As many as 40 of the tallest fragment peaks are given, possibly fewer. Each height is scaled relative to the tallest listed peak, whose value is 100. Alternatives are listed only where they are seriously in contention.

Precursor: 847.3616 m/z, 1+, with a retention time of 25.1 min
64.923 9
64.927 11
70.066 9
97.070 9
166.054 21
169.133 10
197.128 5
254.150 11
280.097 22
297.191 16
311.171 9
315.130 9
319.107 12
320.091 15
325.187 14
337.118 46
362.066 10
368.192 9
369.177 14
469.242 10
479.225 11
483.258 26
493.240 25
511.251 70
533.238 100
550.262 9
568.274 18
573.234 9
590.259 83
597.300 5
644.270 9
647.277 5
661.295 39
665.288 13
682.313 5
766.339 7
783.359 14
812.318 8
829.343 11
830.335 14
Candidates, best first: {"GEAGPVGNM[Oxidation]": "99%"}
Modified residues: oxidation on M9; Molecular formula: C33H54N10O14S; Share of listed intensity explained: 85%; Backbone bonds with an ion: 6 of 8; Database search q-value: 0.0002; Taxon: Homo sapiens; Observed mass: 846.354 Da; Residues whose order the peaks leave open: G1-E2, P5-V6
What each peak is:
64.923 9 ?
64.927 11 ?
70.066 9 Imm-P
97.070 9 ?
166.054 21 y1
169.133 10 int PV-CO
197.128 5 int PV
254.150 11 int GPV
280.097 22 y2
297.191 16 ?
311.171 9 int GPVG
315.130 9 b4
319.107 12 y3-H2O
320.091 15 ?
325.187 14 int AGPV
337.118 46 y3
362.066 10 ?
368.192 9 int PVGN
369.177 14 ?
469.242 10 y5-CH4SO
479.225 11 ?
483.258 26 a6
493.240 25 b6-H2O
511.251 70 b6
533.238 100 y5
550.262 9 b7-H2O
568.274 18 b7
573.234 9 y6-NH3
590.259 83 y6
597.300 5 y7-CH4SO
644.270 9 y7-NH3
647.277 5 ?
661.295 39 y7
665.288 13 b8-NH3
682.313 5 b8
766.339 7 ?
783.359 14 precursor-CH4SO
812.318 8 ?
829.343 11 precursor-H2O
830.335 14 precursor-NH3

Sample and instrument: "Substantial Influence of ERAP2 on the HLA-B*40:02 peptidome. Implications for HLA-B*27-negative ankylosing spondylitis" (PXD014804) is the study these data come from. The material is from Homo sapiens. Enzyme field: none; sample not digested. Acquisition: HCD on Q Exactive.